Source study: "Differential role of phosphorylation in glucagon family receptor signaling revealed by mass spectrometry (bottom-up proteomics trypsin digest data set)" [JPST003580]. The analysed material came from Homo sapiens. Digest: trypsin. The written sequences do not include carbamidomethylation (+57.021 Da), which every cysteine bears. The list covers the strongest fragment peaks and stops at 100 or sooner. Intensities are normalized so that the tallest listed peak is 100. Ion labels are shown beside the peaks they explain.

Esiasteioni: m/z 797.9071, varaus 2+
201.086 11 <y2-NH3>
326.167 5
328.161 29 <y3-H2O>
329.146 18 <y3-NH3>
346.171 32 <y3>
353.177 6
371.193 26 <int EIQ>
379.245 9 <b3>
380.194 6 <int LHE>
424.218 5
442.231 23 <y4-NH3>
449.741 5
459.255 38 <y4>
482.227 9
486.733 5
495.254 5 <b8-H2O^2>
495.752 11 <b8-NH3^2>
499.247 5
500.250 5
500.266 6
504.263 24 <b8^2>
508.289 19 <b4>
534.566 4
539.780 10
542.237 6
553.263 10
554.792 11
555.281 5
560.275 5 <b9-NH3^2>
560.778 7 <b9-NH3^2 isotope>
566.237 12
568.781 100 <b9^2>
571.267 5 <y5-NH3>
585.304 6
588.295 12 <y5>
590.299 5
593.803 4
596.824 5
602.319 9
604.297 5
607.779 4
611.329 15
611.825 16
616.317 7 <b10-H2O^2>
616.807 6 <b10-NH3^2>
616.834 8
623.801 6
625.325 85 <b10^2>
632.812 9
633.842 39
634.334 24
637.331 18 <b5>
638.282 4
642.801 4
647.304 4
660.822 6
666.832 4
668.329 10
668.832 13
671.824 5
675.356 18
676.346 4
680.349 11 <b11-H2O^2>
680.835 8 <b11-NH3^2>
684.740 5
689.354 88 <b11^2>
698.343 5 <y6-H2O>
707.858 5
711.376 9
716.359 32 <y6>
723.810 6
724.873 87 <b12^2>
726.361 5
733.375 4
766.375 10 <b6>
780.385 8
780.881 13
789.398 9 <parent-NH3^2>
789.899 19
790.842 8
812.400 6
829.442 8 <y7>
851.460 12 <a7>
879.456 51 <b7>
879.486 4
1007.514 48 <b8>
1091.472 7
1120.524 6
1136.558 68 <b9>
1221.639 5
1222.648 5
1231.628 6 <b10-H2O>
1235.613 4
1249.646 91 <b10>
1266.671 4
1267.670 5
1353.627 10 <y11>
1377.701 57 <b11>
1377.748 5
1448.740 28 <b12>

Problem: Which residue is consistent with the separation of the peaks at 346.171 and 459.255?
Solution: The gap comes to 113.084. The residue that fits is leucine or isoleucine (L/I), residue mass 113.084.

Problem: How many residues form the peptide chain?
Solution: 13 residues.

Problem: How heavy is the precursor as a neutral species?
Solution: The neutral mass is 1593.800 Da, from (m/z − 1.00728) × 2.

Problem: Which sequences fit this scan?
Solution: {"KLHEEEIQELQAQ": "99%"}

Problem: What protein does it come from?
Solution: Vimentin (VIM, P08670), residues 236 to 248.

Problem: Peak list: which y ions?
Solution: y3, y4, y5, y6, y7 and y11.

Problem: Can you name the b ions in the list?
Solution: b3, b4, b5, b6, b7, b8, b9, b10, b11 and b12.

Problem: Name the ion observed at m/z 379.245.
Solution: Identity of m/z 379.245: b3 - the first 3 residues (KLH), charge 1+.